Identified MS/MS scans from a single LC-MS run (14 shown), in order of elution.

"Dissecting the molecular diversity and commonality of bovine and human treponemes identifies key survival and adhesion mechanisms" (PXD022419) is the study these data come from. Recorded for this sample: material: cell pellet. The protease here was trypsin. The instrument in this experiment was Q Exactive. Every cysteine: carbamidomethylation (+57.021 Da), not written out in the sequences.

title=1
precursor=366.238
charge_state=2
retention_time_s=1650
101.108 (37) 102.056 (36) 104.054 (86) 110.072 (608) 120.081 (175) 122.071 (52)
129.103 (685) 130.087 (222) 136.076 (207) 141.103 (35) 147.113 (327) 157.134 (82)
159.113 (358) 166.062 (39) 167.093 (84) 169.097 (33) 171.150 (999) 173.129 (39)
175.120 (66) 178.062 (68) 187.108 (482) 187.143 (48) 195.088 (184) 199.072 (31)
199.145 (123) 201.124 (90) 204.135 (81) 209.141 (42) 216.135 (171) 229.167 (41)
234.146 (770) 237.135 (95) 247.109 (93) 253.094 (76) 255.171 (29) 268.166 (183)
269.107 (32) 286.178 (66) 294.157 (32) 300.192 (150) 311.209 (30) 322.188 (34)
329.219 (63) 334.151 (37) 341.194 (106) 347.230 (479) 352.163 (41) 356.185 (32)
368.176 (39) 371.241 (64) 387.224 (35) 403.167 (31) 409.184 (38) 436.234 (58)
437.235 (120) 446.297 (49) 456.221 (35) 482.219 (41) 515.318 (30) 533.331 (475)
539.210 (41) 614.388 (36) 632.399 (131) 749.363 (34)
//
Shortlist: {"VVSVLSK": 0.99}
What each peak is: immonium K at 101.108, y1-H2O at 129.103, y1-NH3 at 130.087, y1 at 147.113, int VS-CO at 159.113, int VS-H2O at 169.097, a2 at 171.150, int LS-CO at 173.129, int VS at 187.108, b2 at 199.145, int LS at 201.124, y2-H2O at 216.135, y2 at 234.146, b3-H2O at 268.166, b3 at 286.178, int SVL at 300.192, y3-H2O at 329.219, y3 at 347.230, int SVLS at 387.224, y4 at 446.297, y5-H2O at 515.318, y5 at 533.331, y6-H2O at 614.388, y6 at 632.399

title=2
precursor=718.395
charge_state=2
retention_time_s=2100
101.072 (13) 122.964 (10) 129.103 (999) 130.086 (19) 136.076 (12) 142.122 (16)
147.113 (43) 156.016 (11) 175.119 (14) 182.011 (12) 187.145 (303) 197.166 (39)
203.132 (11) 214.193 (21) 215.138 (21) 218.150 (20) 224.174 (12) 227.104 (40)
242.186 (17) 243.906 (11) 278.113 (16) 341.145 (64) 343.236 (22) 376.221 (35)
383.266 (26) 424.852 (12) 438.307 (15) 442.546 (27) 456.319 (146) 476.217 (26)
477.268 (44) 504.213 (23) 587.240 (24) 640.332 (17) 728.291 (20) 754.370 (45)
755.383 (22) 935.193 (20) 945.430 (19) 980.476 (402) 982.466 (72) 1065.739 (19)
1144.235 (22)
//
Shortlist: {"TIKIPENYTSAAK": 0.99}
What each peak is: y1-H2O at 129.103, y1-NH3 at 130.086, immonium Y at 136.076, y1 at 147.113, a2 at 187.145, int IK-CO at 214.193, b2 at 215.138, y2 at 218.150, int PE at 227.104, int IK at 242.186, int NY at 278.113, int PEN at 341.145, b3 at 343.236, y4 at 376.221, b4-H2O at 438.307, b4 at 456.319, y5 at 477.268, int PENY at 504.213, y6 at 640.332, y7 at 754.370, y9 at 980.476

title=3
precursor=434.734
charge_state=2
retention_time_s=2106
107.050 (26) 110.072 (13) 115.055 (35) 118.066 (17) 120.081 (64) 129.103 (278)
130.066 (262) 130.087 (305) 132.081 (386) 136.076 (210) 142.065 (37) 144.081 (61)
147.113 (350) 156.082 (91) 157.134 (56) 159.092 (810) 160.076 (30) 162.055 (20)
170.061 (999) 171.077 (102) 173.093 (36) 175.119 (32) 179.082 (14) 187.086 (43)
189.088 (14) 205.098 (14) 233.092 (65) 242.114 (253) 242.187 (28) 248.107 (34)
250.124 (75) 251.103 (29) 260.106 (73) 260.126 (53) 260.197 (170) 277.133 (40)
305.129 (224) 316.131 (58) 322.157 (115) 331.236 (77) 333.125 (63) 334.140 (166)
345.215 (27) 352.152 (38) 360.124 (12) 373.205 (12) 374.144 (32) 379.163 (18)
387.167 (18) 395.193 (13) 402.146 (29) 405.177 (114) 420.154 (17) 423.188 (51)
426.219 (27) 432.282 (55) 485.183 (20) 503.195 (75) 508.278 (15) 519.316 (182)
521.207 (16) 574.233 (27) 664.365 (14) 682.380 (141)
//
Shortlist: {"WYSTAIK": 0.99}
What each peak is: y1-H2O at 129.103, y1-NH3 at 130.087, immonium Y at 136.076, y1 at 147.113, immonium W at 159.092, int STA-H2O at 242.114, y2-H2O at 242.187, int STA at 260.126, y2 at 260.197, a2 at 322.157, y3 at 331.236, int YST-H2O at 334.140, int YST at 352.152, int YSTA at 423.188, prec-NH3²⁺ at 426.219, y4 at 432.282, y5 at 519.316, y6-H2O at 664.365, y6 at 682.380

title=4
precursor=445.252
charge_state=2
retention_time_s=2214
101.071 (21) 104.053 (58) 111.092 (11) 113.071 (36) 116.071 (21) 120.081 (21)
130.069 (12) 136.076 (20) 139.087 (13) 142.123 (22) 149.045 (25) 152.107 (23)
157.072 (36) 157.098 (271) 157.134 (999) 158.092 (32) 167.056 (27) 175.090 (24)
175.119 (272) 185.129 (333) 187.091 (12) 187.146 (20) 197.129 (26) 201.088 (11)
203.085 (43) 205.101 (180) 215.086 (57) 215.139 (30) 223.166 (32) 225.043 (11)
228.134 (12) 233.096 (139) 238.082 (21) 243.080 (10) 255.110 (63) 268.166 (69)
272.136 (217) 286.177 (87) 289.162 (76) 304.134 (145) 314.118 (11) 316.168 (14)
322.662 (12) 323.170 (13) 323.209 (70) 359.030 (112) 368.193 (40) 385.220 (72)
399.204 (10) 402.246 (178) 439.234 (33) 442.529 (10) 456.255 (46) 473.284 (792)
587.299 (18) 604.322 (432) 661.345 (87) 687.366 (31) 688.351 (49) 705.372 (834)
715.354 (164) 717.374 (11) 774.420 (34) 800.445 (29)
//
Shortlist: {"ALTMALNR": 0.99}
What each peak is: immonium M at 104.053, a2 at 157.134, y1-NH3 at 158.092, int MA-CO at 175.090, y1 at 175.119, b2 at 185.129, int LT-CO at 187.146, int LT-H2O at 197.129, int MA at 203.085, int TM-CO at 205.101, int TM-H2O at 215.086, int LT at 215.139, int LN at 228.134, int TM at 233.096, b3-H2O at 268.166, y2-NH3 at 272.136, b3 at 286.177, y2 at 289.162, int TMA at 304.134, int MAL at 316.168, y3-NH3 at 385.220, b4-H2O at 399.204, y3 at 402.246, y4-NH3 at 456.255, y4 at 473.284, y5-NH3 at 587.299, y5 at 604.322, y6-H2O at 687.366, y6-NH3 at 688.351, y6 at 705.372, y7-H2O at 800.445

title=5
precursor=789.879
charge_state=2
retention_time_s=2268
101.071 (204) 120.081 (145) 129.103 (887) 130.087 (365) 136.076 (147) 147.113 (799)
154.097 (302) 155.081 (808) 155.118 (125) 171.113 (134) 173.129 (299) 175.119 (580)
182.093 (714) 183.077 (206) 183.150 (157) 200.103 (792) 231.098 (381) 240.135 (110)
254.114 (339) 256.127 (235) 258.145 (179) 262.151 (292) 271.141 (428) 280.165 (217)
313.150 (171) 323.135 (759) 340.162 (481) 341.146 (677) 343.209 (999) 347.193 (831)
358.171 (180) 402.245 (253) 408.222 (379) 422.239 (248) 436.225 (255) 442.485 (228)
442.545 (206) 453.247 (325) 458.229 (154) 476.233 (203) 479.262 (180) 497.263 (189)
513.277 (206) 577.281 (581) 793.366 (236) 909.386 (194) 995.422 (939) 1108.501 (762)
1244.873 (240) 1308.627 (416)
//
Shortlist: {"QAASLLSDSETEAEK": 0.99}
What each peak is: a1 at 101.071, y1-H2O at 129.103, y1-NH3 at 130.087, y1 at 147.113, b2-H2O at 182.093, b2-NH3 at 183.077, b2 at 200.103, int ET at 231.098, b3-NH3 at 254.114, y2-H2O at 258.145, b3 at 271.141, b4-H2O at 340.162, b4-NH3 at 341.146, y3 at 347.193, b4 at 358.171, b5-H2O at 453.247, y4-H2O at 458.229, y4 at 476.233, y5 at 577.281, y7 at 793.366, y9 at 995.422, y10 at 1108.501, y12 at 1308.627

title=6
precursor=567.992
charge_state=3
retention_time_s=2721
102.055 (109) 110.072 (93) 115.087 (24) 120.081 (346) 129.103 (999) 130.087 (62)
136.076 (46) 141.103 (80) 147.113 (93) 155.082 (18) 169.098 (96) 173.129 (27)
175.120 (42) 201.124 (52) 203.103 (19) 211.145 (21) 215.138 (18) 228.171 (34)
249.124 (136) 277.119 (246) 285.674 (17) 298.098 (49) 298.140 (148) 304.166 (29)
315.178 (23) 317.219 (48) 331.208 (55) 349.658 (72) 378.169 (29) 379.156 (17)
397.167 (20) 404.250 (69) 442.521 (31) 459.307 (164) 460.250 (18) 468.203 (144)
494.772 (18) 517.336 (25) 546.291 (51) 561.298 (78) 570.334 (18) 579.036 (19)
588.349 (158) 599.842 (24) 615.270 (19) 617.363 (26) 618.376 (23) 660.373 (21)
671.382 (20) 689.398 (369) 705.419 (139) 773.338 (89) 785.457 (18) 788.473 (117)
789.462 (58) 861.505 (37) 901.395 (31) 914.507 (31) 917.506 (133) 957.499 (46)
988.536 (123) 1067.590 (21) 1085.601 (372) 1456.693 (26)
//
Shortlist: {"VKFELPAEVTEGVRK": 0.99}
What each peak is: immonium E at 102.055, immonium F at 120.081, y1-H2O at 129.103, y1-NH3 at 130.087, y1 at 147.113, b2-NH3 at 211.145, b2 at 228.171, y5-H2O²⁺ at 285.674, int PAE at 298.140, y4 at 459.307, y9²⁺ at 494.772, y5-H2O at 570.334, y5 at 588.349, y11²⁺ at 599.842, b5 at 617.363, y6-H2O at 671.382, y6 at 689.398, b7 at 785.457, y7 at 788.473, b8 at 914.507, y8 at 917.506, y9 at 988.536, y10-H2O at 1067.590, y10 at 1085.601
Apparently also in the isolation window: HCVAFTGAGVSTLSGIK, 3+, precursor 568.96. Ions: b2 at 298.098, y3 at 317.219, b3 at 397.167, y4 at 404.250, b4 at 468.203, y5 at 517.336, b5 at 615.270, y7 at 705.419, b7 at 773.338, y9 at 861.505

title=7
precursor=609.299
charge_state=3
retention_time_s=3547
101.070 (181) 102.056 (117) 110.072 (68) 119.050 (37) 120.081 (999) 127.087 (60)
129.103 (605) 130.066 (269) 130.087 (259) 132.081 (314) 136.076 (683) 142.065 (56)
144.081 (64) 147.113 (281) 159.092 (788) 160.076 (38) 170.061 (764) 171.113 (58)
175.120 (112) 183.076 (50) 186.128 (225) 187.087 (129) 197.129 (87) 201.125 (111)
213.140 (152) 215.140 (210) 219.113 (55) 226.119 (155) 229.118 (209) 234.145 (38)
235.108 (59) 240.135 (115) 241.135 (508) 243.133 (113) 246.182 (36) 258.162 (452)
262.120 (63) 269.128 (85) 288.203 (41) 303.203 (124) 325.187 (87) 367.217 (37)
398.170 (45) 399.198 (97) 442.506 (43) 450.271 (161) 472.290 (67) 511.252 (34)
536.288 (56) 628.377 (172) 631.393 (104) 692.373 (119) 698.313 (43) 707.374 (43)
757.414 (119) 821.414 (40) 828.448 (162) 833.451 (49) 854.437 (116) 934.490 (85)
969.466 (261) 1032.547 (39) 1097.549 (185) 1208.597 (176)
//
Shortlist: {"WVELAQEDFEQFGVK isolated at M+1": 0.90}
What each peak is: immonium Q at 101.070, immonium E at 102.056, immonium F at 120.081, y1-H2O at 129.103, y1-NH3 at 130.087, y1 at 147.113, immonium W at 159.092, y2 at 246.182, a2 at 258.162, y3 at 303.203, y4 at 450.271, y6 at 707.374, y7 at 854.437, y8 at 969.466

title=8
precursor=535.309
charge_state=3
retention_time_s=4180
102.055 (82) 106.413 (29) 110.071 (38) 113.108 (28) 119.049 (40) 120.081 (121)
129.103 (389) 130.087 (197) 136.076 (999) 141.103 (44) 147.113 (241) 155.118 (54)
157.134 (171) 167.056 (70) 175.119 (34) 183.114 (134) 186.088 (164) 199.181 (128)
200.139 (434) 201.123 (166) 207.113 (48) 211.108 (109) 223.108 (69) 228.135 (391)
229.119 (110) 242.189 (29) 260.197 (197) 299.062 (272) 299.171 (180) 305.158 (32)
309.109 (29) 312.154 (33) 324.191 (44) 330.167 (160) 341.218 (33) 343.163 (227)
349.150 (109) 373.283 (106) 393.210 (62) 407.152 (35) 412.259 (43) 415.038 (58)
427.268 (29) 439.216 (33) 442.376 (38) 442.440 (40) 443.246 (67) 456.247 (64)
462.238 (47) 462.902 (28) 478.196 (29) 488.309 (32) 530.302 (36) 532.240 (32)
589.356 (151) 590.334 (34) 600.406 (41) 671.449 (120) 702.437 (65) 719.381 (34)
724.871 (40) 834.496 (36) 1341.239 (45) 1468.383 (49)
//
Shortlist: {"NLDINLSYANIIIK": 0.99}
What each peak is: y1-H2O at 129.103, y1-NH3 at 130.087, immonium Y at 136.076, y1 at 147.113, int LS-H2O at 183.114, int AN at 186.088, a2 at 200.139, int LS at 201.123, b2-NH3 at 211.108, b2 at 228.135, int LD at 229.119, y2-H2O at 242.189, y2 at 260.197, int ANI at 299.171, int INL at 341.218, b3 at 343.163, int YAN at 349.150, y3 at 373.283, int ANII at 412.259, b4-NH3 at 439.216, b4 at 456.247, int YANI at 462.238, y5 at 600.406, y6 at 671.449
Apparently also in the isolation window: ALKNYEALLTDILK, 3+, precursor 535.65. Ions: b4 at 427.268, y4 at 488.309, y5 at 589.356, b5 at 590.334, y6 at 702.437

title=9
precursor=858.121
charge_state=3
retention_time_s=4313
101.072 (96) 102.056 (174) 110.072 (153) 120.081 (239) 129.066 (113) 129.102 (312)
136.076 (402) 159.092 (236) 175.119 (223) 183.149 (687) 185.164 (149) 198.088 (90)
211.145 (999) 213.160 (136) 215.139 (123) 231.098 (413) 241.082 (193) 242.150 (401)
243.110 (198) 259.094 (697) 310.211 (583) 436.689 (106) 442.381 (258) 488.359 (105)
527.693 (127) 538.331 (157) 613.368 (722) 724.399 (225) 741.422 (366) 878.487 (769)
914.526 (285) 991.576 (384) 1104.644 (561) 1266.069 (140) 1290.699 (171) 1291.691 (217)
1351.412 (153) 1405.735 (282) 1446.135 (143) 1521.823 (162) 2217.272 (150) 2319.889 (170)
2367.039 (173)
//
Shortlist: {"EELQNMPLVLDADILHQPELVR": 0.90}
What each peak is: immonium Q at 101.072, a1 at 102.056, immonium H at 110.072, y1 at 175.119, int PL-CO at 183.149, int LV-CO at 185.164, int PL at 211.145, int LV at 213.160, a2 at 231.098, b2-H2O at 241.082, int LQ at 242.150, int QN at 243.110, b2 at 259.094, int PLV at 310.211, y5 at 613.368, y6-NH3 at 724.399, y6 at 741.422, y7 at 878.487, y16²⁺ at 914.526, y8 at 991.576, y9 at 1104.644, y11 at 1290.699, y12 at 1405.735

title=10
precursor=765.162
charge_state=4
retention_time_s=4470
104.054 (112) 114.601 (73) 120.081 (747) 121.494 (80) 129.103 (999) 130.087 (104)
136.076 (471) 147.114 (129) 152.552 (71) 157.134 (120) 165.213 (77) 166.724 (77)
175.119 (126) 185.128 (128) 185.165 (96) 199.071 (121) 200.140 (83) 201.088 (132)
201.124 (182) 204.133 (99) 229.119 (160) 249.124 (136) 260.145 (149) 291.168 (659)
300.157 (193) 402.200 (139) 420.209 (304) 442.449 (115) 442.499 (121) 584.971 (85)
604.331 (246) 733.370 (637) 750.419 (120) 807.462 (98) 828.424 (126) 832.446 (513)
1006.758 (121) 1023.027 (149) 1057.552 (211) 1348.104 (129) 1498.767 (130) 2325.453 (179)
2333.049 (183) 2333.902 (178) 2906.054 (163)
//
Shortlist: {"MKEGVILINTGRGELVDTDALVEALESGK": 0.90}
What each peak is: immonium M at 104.054, y1-H2O at 129.103, y1-NH3 at 130.087, y1 at 147.114, y2 at 204.133, b2 at 260.145, y3 at 291.168, int GEL at 300.157, y4-H2O at 402.200, y4 at 420.209, y6 at 604.331, y7 at 733.370, y8 at 832.446

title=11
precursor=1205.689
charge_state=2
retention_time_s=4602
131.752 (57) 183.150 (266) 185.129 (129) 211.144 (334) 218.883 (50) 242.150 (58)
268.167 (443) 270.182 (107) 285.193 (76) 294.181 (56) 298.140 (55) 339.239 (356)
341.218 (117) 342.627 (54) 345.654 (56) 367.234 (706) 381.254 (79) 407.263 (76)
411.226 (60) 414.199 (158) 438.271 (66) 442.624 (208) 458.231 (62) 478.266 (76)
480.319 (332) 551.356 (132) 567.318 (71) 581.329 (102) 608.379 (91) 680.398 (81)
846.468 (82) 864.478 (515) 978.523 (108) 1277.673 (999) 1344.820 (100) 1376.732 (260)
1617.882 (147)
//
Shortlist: {"IAEPLGVIAGIVPTTNPTSTAIFK": 0.90}
What each peak is: b2 at 185.129, int IAG at 242.150, int PLG at 268.167, int LGV at 270.182, y2 at 294.181, int AEP at 298.140, int GVIA at 341.218, int PLGV at 367.234, y3 at 407.263, b4 at 411.226, int PTTN at 414.199, int PLGVI at 480.319, int PLGVIA at 551.356, b6 at 581.329, b7 at 680.398, y8-H2O at 846.468, y8 at 864.478, y9 at 978.523, y12 at 1277.673, y13 at 1376.732, y16 at 1617.882

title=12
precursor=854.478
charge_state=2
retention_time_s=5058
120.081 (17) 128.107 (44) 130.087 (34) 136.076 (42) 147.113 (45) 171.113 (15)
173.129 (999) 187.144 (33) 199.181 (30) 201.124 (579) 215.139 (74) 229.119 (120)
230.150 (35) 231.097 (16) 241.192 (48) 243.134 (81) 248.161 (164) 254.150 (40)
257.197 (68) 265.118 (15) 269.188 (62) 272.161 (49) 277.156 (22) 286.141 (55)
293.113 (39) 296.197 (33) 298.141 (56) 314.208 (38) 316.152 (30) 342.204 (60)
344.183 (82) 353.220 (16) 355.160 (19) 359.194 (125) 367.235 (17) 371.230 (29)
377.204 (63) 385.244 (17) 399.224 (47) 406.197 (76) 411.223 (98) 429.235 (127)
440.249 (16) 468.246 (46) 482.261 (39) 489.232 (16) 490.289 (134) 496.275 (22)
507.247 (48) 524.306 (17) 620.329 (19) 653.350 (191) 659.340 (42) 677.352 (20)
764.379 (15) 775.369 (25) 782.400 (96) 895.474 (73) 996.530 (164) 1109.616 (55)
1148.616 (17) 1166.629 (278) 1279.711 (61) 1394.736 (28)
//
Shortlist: {"SILDLGLTLEYLETK": 0.99}
What each peak is: y1-NH3 at 130.087, immonium Y at 136.076, y1 at 147.113, int LG at 171.113, a2 at 173.129, int LT-CO at 187.144, b2 at 201.124, int LT at 215.139, int LD at 229.119, y2-H2O at 230.150, int ET at 231.097, int LE at 243.134, y2 at 248.161, int GLT-H2O at 254.150, int EY-CO at 265.118, int GLT at 272.161, int YL at 277.156, int DLG at 286.141, int EY at 293.113, b3-H2O at 296.197, b3 at 314.208, int ILD at 342.204, int TLE at 344.183, y3-H2O at 359.194, y3 at 377.204, int LGLT at 385.244, int LDLG at 399.224, int LEY at 406.197, b4-H2O at 411.223, b4 at 429.235, y4 at 490.289, int TLEY at 507.247, b5-H2O at 524.306, y5 at 653.350, y6-H2O at 764.379, y6 at 782.400, y7 at 895.474, y8 at 996.530, y9 at 1109.616, y10-H2O at 1148.616, y10 at 1166.629, y11 at 1279.711, y12 at 1394.736

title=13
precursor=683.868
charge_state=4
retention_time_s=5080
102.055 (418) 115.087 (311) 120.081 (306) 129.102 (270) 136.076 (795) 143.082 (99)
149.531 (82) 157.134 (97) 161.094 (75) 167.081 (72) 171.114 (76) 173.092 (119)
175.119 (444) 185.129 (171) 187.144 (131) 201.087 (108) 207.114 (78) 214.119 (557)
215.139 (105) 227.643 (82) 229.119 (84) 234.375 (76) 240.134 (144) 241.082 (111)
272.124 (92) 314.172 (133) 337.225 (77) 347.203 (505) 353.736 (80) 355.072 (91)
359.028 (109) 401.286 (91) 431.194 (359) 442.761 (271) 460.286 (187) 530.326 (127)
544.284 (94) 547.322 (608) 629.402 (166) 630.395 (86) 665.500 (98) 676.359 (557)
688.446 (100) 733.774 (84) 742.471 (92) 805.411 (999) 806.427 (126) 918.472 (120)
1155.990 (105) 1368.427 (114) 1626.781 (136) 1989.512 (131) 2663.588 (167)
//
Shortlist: {"GGVLAELLEKVEQPSYTIEESIATR": 0.90}
What each peak is: immonium E at 102.055, immonium Y at 136.076, int LA-CO at 157.134, int AT at 173.092, y1 at 175.119, int LA at 185.129, int TI-CO at 187.144, int AE at 201.087, b3 at 214.119, int TI at 215.139, int VE at 229.119, int LAE at 314.172, y3 at 347.203, y4 at 460.286, y5 at 547.322, y6 at 676.359, y7 at 805.411, y8 at 918.472

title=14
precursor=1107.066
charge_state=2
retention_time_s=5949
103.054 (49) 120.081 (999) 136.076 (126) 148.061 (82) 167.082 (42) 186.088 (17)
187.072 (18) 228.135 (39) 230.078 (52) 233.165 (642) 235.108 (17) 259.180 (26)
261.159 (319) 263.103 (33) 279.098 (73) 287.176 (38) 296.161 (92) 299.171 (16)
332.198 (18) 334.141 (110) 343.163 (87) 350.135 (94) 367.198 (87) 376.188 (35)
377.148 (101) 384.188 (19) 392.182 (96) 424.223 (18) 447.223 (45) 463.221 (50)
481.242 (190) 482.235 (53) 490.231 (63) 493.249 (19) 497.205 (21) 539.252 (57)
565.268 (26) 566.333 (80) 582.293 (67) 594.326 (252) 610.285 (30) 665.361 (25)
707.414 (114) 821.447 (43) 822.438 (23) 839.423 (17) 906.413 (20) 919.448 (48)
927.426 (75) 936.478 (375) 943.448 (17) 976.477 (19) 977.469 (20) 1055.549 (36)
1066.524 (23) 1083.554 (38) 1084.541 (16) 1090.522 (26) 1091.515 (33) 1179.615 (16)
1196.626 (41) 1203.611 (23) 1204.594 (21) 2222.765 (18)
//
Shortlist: {"FLYDAPPTANILNDFLFLE": 0.90}
What each peak is: immonium F at 120.081, immonium Y at 136.076, y1 at 148.061, int AN at 186.088, int DA at 187.072, int NI at 228.135, int ND at 230.078, a2 at 233.165, int DF-CO at 235.108, b2 at 261.159, int DF at 263.103, int YD at 279.098, int PPT at 296.161, int ANI at 299.171, int LND at 343.163, int YDA at 350.135, int APPT at 367.198, int DFL at 376.188, int NDF at 377.148, int PTAN at 384.188, int LYD at 392.182, b3 at 424.223, int LYDA at 463.221, int PPTAN at 481.242, int LNDF at 490.231, b4 at 539.252, a5 at 582.293, int PPTANI at 594.326, b5 at 610.285, b9 at 976.477, b10 at 1090.522, b11 at 1203.611